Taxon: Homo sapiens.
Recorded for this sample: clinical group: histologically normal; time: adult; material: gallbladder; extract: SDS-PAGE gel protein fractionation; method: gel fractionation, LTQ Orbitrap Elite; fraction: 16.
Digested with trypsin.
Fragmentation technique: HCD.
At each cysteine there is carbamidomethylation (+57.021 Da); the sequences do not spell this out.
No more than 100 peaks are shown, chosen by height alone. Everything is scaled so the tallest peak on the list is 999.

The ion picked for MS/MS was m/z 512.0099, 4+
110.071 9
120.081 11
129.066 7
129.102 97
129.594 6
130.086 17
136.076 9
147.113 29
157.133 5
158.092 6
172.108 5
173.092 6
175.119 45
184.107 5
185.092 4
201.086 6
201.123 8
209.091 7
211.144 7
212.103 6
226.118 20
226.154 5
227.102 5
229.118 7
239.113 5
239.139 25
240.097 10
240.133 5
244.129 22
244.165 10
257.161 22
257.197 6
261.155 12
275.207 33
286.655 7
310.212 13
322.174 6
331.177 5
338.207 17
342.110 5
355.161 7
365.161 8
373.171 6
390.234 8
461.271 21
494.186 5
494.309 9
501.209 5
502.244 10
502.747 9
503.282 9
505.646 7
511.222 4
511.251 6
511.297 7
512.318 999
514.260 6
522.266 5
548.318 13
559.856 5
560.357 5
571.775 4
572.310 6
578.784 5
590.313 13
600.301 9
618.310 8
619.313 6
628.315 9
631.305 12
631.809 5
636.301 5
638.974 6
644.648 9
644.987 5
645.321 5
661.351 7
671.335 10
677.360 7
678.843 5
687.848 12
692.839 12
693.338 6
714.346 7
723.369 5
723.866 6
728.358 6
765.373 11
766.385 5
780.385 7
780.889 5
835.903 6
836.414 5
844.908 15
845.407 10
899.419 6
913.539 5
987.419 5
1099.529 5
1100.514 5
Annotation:
147.113 → y(1) +K
275.207 → y(2) +K
390.234 → y(3) +D
461.271 → y(4) +A
590.313 → y(5) +E
661.351 → y(6) +A
331.177 → y(6)++
631.305 → y(11)++
687.848 → y(12)++ +I
723.369 → y(13)++ +A
780.385 → y(14)++ +N
844.908 → y(15)++ +E
644.648 → y(17)+++ +DK
229.118 → b(2) +LD
600.301 → b(5) +KEN
671.335 → b(6) +A
628.315 → b(11)++
692.839 → b(12)++ +Q[+0.9840]
728.358 → b(13)++ +A
129.102 → y(1)-H2O
130.086 → y(1)-NH3
257.197 → y(2)-H2O
129.594 → y(2)-NH3++
286.655 → y(5)-H2O++
322.174 → y(6)-H2O++
678.843 → y(12)-H2O++
835.903 → y(15)-H2O++
201.123 → a(2)
355.161 → internal DKE-H2O
373.171 → internal DKE
631.809 → y(11)++ 13C
644.987 → y(17)+++ 13C
645.321 → y(17)+++ 13C2
693.338 → b(12)++ 13C
723.866 → y(13)++ 13C
780.889 → y(14)++ 13C
845.407 → y(15)++ 13C
Call: LDKENAIDRAEQ[+0.9840]AEADKK
Assignment confidence: about even
Could also be: LDKENALDRAEQ[+0.9840]AEADKK - about even
Precursor neutral mass: 2044.010 Da